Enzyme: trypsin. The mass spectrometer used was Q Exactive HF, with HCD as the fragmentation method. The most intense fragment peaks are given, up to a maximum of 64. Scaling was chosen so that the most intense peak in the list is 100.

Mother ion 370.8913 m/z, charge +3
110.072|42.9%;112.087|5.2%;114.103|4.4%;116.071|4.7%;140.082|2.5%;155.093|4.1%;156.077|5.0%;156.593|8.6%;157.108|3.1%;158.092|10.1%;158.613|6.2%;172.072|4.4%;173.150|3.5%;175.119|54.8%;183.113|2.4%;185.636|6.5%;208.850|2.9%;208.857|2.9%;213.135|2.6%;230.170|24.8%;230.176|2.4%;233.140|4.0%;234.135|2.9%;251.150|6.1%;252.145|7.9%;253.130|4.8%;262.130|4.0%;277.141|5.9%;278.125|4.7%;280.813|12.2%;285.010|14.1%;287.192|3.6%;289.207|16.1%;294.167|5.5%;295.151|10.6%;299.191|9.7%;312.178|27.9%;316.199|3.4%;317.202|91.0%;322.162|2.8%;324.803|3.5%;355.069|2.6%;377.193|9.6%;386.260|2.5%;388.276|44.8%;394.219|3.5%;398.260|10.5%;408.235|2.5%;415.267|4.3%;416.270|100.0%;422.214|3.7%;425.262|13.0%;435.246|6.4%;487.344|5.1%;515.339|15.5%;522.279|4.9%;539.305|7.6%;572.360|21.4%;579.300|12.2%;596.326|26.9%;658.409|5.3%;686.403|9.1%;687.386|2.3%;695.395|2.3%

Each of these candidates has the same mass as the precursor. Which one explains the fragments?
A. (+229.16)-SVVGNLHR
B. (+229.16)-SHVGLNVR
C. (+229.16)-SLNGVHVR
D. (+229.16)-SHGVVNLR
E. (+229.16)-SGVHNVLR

A, (+229.16)-SVVGNLHR. In terms of matched b and y ions, the counts are 13 for A, 2 for B, 2 for C, 2 for D and 2 for E.

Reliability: near certain, 99%
Peak annotations:
175.119,y1
312.178,y2
156.593,y2^2
425.262,y3
213.135,y3^2
539.305,y4
596.326,y5
695.395,y6
317.202,b1
416.270,b2
515.339,b3
572.360,b4
686.403,b5
157.108,y1-18
158.092,y1-17
294.167,y2-18
295.151,y2-17
408.235,y3-17
522.279,y4-17
579.300,y5-17
398.260,b2-18
289.207,a1
388.276,a2
487.344,a3
658.409,a5
172.072,int(GN)
251.150,int(LH)
422.214,int(GNLH)
110.072,immonium H
112.087,immonium R-17
230.170,tag ion